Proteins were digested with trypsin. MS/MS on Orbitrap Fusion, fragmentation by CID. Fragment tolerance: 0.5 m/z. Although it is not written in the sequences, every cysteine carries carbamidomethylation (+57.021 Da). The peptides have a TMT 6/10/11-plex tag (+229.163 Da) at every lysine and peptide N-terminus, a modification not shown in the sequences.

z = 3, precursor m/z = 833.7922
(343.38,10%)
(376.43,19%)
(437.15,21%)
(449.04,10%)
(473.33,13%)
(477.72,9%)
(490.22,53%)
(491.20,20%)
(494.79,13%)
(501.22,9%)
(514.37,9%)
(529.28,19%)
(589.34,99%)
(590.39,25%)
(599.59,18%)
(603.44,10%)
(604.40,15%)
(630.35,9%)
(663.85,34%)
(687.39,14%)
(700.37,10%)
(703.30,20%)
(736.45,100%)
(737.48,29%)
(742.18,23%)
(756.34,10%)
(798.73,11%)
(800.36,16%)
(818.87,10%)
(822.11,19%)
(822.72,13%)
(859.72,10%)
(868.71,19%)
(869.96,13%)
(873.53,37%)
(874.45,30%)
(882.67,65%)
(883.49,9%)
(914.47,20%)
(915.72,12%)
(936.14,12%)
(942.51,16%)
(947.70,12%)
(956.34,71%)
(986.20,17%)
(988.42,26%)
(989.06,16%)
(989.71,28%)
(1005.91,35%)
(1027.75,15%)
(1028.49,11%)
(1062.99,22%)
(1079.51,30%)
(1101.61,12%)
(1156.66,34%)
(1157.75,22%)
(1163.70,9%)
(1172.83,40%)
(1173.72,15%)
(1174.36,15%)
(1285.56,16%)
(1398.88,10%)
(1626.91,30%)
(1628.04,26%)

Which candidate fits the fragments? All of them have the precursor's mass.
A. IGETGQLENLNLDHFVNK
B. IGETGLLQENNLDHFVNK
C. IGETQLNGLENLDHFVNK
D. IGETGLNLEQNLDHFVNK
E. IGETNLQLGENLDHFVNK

Which one? D, IGETGLNLEQNLDHFVNK.

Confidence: 99%
Fragment ions:
- 343.38: b1
- 490.22: y2
- 491.20: y2 iso1
- 494.79: y6++
- 501.22: a3
- 529.28: b3
- 589.34: y3
- 590.39: y3 iso1
- 630.35: b4
- 687.39: b5
- 700.37: b11++
- 736.45: y4
- 737.48: y4 iso1
- 756.34: b12++
- 800.36: b6
- 873.53: y5
- 882.67: b14++
- 914.47: b7
- 956.34: b15++
- 986.20: y15++
- 988.42: y6
- 1005.91: b16++
- 1062.99: b17++
- 1079.51: y17++
- 1101.61: y7
- 1156.66: b9
- 1157.75: b9 iso1
- 1626.91: b13
- 1628.04: b13 iso1